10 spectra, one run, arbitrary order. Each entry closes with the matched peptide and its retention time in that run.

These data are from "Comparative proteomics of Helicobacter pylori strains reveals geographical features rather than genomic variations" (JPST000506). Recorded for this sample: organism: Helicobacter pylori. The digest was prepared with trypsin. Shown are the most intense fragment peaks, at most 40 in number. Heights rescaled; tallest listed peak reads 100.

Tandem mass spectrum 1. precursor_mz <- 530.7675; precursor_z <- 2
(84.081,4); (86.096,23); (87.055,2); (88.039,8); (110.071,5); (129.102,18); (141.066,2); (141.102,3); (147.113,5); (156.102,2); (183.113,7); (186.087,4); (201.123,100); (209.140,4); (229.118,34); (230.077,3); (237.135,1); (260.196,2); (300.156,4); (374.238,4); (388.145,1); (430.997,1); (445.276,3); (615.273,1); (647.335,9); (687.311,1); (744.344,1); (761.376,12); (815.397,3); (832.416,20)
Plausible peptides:
1) DLANDSANLK [99%]
Peak labels:
y1 147.11
y2 260.20
y3 374.24
y4 445.28
y6 647.34
y7 761.38
y8 832.42
b2 229.12
b3 300.16
y1-18 129.10
y7-17 744.34
a1 88.04
a2 201.12
AN internal 186.09
ND internal 230.08
ANDS internal 388.15
immonium K-17 84.08
immonium L/I 86.10
immonium N 87.06
Elution time: 48.8 minutes

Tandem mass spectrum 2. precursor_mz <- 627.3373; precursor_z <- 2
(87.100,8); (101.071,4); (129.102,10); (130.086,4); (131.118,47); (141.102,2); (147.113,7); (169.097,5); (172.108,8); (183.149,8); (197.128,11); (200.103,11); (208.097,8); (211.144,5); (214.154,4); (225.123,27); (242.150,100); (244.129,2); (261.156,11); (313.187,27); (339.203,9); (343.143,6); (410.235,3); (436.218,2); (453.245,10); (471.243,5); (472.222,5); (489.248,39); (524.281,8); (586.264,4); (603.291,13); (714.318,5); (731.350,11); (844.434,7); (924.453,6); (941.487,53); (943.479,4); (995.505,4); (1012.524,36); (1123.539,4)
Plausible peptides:
1) IQAPLQNPMNK [99%]
Peak labels:
y1 147.11
y2 261.16
y4 489.25
y5 603.29
y6 731.35
y7 844.43
y8 941.49
y8^2 471.24
y9 1012.52
b2 242.15
b3 313.19
b4 410.24
y1-18 129.10
y1-17 130.09
y2-17 244.13
y4-17 472.22
y5-17 586.26
y6-17 714.32
y8-17 924.45
y9-17 995.51
b2-17 225.12
a2 214.15
AP-28 internal 141.10
AP internal 169.10
QA-28 internal 172.11
PL-28 internal 183.15
QA internal 200.10
PL internal 211.14
PLQ internal 339.20
NPM internal 343.14
PLQN internal 453.25
immonium Q 101.07
Elution time: 108.9 minutes

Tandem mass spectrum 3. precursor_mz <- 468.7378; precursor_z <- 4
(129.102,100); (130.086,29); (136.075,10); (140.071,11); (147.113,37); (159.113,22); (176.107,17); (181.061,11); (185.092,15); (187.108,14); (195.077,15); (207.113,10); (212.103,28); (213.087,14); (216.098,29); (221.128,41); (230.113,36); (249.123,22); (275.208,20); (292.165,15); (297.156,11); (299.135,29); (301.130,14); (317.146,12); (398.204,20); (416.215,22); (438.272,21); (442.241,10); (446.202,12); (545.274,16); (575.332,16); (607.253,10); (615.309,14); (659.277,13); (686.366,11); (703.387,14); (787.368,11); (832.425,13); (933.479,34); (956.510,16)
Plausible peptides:
1) VSQTFFTQTEQHYKK [99%]
Peak labels:
y1 147.11
y2 275.21
y3 438.27
y4 575.33
y5 703.39
y6 832.43
y7 933.48
b2 187.11
b4 416.22
y1-18 129.10
y1-17 130.09
y5-17 686.37
b3-18 297.16
b4-18 398.20
b5-18 545.27
a2 159.11
SQT-18 internal 299.14
SQT internal 317.15
immonium Y 136.08
Elution time: 101.5 minutes

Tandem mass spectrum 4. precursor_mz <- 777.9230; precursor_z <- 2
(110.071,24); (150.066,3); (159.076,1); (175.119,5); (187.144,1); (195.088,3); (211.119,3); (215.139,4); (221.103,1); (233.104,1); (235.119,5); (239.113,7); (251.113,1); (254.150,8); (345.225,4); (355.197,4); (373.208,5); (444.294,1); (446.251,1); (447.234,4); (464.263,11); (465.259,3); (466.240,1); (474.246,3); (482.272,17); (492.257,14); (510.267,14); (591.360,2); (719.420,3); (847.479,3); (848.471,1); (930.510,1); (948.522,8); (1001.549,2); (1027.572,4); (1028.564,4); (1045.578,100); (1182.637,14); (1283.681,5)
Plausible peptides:
1) GTLTHPTQQFVGLR [99%]
Peak labels:
y1 175.12
y3 345.23
y4 444.29
y5 591.36
y6 719.42
y7 847.48
y8 948.52
y9 1045.58
y10 1182.64
y11 1283.68
b2 159.08
b4 373.21
b5 510.27
y8-18 930.51
y9-18 1027.57
b3-18 254.15
b4-18 355.20
b5-18 492.26
a5 482.27
TL-28 internal 187.14
TH-28 internal 211.12
TL internal 215.14
TH-18 internal 221.10
HP internal 235.12
TH internal 239.11
immonium H 110.07
Elution time: 118.7 minutes

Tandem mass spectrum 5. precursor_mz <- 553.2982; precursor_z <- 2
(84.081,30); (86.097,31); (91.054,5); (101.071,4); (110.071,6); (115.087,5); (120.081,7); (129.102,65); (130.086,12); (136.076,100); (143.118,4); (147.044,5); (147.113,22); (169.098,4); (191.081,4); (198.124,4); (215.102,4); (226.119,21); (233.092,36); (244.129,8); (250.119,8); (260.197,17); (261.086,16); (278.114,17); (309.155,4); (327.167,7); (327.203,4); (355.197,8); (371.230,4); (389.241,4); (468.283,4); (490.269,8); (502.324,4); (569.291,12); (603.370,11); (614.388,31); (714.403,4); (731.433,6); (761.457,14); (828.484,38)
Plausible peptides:
1) YNPQTLEIK [99%]
Peak labels:
y1 147.11
y2 260.20
y3 389.24
y4 502.32
y5 603.37
y6 731.43
y7 828.48
b2 278.11
y1-18 129.10
y1-17 130.09
y3-18 371.23
y6-17 714.40
b2-17 261.09
a2 250.12
PQ-28 internal 198.12
PQ internal 226.12
PQT-18 internal 309.16
PQT internal 327.17
PQTLE internal 569.29
immonium K-17 84.08
immonium L/I 86.10
immonium Q 101.07
immonium Y 136.08
Elution time: 105.8 minutes

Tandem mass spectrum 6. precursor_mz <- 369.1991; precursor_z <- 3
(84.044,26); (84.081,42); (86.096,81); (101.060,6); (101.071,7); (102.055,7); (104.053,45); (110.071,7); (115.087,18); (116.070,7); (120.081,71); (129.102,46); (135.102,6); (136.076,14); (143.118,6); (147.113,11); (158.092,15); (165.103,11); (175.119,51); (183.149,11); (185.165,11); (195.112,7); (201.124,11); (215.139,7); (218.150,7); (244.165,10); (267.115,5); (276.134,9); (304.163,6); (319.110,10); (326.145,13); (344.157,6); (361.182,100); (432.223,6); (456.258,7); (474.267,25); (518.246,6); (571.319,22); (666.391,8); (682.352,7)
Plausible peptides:
1) MKFQPLGER [98%]
Peak labels:
y1 175.12
y2 304.16
y3 361.18
y4 474.27
y5 571.32
y1-17 158.09
y3-17 344.16
y4-18 456.26
y6-17 682.35
b4-17 518.25
FQ internal 276.13
immonium E-18 84.04
immonium K-17 84.08
immonium L/I 86.10
immonium Q 101.07
immonium E 102.06
immonium M 104.05
immonium F 120.08
Elution time: 87.0 minutes

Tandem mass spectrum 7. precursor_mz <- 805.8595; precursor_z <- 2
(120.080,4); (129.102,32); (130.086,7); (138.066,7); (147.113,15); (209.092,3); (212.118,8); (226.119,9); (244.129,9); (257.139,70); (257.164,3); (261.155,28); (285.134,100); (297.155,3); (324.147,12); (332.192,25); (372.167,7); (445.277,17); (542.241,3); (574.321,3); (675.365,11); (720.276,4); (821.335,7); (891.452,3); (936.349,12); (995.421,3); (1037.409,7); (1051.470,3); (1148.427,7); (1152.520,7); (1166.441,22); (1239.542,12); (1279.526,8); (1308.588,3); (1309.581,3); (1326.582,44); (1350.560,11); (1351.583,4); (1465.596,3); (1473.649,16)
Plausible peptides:
1) HFSSTC(cam)TDTELANK [99%]
Peak labels:
y1 147.11
y2 261.16
y3 332.19
y4 445.28
y5 574.32
y6 675.37
y9 1051.47
y10 1152.52
y11 1239.54
y12 1326.58
y13 1473.65
b2 285.13
b3 372.17
b6 720.28
b8 936.35
b10 1166.44
b11 1279.53
b12 1350.56
y1-18 129.10
y1-17 130.09
y2-17 244.13
b5-18 542.24
b10-18 1148.43
a2 257.14
immonium F 120.08
Elution time: 32.1 minutes

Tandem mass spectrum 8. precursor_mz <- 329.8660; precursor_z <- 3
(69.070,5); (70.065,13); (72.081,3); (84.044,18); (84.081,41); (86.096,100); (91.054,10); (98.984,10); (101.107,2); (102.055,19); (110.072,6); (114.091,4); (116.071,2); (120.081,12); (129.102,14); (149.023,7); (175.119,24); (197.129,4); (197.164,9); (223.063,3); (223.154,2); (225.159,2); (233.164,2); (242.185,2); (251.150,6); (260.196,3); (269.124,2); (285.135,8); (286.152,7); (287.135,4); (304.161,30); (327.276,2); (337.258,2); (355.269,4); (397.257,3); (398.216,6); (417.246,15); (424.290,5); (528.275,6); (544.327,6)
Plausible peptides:
1) KILSEIER [99%]
Peak labels:
y1 175.12
y2 304.16
y3 417.25
b2 242.19
b3 355.27
y2-18 286.15
y2-17 287.14
y4-18 528.28
b2-17 225.16
b3-18 337.26
b4-18 424.29
a1 101.11
a3 327.28
immonium E-18 84.04
immonium K-17 84.08
immonium L/I 86.10
immonium E 102.06
Elution time: 47.6 minutes

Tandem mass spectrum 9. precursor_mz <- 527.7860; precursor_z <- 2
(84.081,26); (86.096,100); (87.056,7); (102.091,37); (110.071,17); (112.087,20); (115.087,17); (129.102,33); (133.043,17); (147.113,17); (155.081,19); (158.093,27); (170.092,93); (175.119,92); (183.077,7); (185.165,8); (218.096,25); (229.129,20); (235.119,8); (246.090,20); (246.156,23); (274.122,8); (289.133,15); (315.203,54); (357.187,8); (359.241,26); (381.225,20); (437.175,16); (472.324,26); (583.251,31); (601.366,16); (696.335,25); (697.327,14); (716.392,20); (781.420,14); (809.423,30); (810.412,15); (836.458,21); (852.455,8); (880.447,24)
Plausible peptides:
1) (pyro)-QARDEILAR [99%]
Peak labels:
y1 175.12
y2 246.16
y3 359.24
y4 472.32
y5 601.37
y6 716.39
b2 183.08
b5 583.25
b6 696.34
b7 809.42
b8 880.45
y1-17 158.09
y2-17 229.13
b4-17 437.18
a2 155.08
a7 781.42
a8 852.46
immonium L/I 86.10
immonium R-17 112.09
Elution time: 63.9 minutes

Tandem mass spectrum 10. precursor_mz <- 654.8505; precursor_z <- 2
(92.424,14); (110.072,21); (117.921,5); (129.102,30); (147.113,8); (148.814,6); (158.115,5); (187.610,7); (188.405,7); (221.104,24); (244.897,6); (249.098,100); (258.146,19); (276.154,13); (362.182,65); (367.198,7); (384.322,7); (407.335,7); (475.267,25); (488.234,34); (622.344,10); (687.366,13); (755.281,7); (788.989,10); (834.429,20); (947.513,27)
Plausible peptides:
1) (pyro)-QHILFAKPDEK [99%]
Peak labels:
y1 147.11
y2 276.15
y4 488.23
y6 687.37
y7 834.43
y8 947.51
b2 249.10
b3 362.18
b4 475.27
b5 622.34
y1-18 129.10
y2-18 258.15
a2 221.10
immonium H 110.07
Elution time: 106.0 minutes